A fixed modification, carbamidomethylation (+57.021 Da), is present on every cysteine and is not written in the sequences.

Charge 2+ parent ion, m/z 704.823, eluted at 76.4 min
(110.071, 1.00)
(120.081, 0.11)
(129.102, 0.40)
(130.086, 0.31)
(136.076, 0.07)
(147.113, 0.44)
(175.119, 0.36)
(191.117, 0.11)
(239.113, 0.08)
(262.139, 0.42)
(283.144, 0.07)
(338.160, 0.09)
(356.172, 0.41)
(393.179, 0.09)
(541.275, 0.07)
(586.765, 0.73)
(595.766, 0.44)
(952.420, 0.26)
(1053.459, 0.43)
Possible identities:
* FAHTSETELMDK - 99%
Monoisotopic mass: 1407.6340 Da | Share of listed intensity explained: 90% | Bond coverage: 6 of 11 | Protein: Protein disulfide-isomerase (TRIADDRAFT_63251, B3RSE4) | Residues whose order the peaks leave open: F1-A2, S5-L9
Annotation:
- 110.071: imm. H
- 586.765: y10-H2O++
- 595.766: y10++
- 147.113: y1+
- 1053.459: y9+
- 262.139: y2+
- 356.172: b3+
- 129.102: y1-H2O+
- 130.086: y1-NH3+
- 952.420: y8+
- 120.081: imm. F
- 191.117: a2+
- 393.179: y3+
- 338.160: b3-H2O+
- 239.113: HT internal

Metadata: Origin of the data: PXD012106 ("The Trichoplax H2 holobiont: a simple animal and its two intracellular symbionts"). Species of origin: Trichoplax sp. H2. Sample details: material: whole animals. The digestion used trypsin. The spectra come from Q Exactive, and fragmentation was by HCD.